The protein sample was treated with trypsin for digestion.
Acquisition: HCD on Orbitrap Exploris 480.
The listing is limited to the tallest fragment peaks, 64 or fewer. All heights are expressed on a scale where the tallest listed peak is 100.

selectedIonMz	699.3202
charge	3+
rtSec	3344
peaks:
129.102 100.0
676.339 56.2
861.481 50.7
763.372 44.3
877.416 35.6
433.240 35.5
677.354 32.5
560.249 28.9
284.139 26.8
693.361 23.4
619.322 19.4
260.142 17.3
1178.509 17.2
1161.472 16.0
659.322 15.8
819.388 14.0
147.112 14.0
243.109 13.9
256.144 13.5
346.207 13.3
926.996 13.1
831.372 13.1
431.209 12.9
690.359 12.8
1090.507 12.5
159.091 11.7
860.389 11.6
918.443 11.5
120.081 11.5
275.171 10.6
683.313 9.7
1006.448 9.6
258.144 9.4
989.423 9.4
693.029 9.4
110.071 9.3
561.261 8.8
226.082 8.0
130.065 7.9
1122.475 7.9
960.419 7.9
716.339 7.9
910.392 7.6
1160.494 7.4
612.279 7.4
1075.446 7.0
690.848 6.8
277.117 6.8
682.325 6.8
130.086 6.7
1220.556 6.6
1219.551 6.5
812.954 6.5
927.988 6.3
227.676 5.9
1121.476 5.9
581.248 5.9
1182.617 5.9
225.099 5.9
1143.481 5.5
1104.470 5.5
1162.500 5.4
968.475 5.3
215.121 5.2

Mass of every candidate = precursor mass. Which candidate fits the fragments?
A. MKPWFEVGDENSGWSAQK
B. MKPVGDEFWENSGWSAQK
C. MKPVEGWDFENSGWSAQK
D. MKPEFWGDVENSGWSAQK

Candidate A: MKPWFEVGDENSGWSAQK. How many b and y ions match? 16 for A, 12 for B, 12 for C and 14 for D.

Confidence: high
Annotated peaks: 129.102 -> y1-H2O, 676.339 -> y6, 763.372 -> y7, 877.416 -> y8, 433.240 -> y4, 560.249 -> internal PWFE, 284.139 -> internal PW, 619.322 -> y5, 260.142 -> b2, 1178.509 -> y11, 1161.472 -> y11-NH3, 659.322 -> y6-NH3, 819.388 -> b6, 147.112 -> y1, 256.144 -> internal PW-CO, 346.207 -> y3, 431.209 -> internal PWF, 1090.507 -> b9, 159.091 -> imm(W), 860.389 -> y8-NH3, 918.443 -> b7, 120.081 -> imm(F), 275.171 -> y2, 1006.448 -> y9, 258.144 -> y2-NH3, 989.423 -> y9-NH3, 1122.475 -> y10 isotope, 716.339 -> internal PWFEVG, 910.392 -> y16-NH3^2, 1160.494 -> y11-H2O, 277.117 -> internal FE, 130.086 -> y1-NH3, 1220.556 -> b10 isotope, 1219.551 -> b10, 1121.476 -> y10, 581.248 -> y11-NH3^2, 1104.470 -> y10-NH3